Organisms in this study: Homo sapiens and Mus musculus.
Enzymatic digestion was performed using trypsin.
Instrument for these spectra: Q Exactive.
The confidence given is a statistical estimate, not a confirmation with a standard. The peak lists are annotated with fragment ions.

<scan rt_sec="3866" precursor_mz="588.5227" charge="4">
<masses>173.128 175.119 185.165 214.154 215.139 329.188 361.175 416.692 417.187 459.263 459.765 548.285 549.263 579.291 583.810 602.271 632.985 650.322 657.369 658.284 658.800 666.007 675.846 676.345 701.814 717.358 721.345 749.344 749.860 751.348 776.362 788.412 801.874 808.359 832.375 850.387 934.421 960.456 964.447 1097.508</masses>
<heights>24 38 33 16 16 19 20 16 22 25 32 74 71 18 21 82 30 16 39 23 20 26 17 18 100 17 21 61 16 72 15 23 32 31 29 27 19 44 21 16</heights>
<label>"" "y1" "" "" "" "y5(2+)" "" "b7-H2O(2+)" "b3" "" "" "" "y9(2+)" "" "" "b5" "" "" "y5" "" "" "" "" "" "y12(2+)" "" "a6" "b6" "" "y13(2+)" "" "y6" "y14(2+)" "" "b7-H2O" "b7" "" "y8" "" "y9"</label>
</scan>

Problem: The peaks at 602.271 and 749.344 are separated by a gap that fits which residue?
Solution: Measured gap 147.073 versus residue mass 147.068: a match to phenylalanine (F).

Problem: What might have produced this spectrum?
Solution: MREANFTVSSMHGDMPQKER
Match confidence: secure, 99%
Other possibilities: none in contention

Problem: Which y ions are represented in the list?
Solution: y1, y5, y6, y8, y9, y12, y13 and y14.

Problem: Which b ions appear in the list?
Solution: b3, b5, b6 and b7.

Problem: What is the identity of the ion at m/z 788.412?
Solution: Peak m/z 788.412 -> y6: the last 6 residues (MPQKER), charge 1+.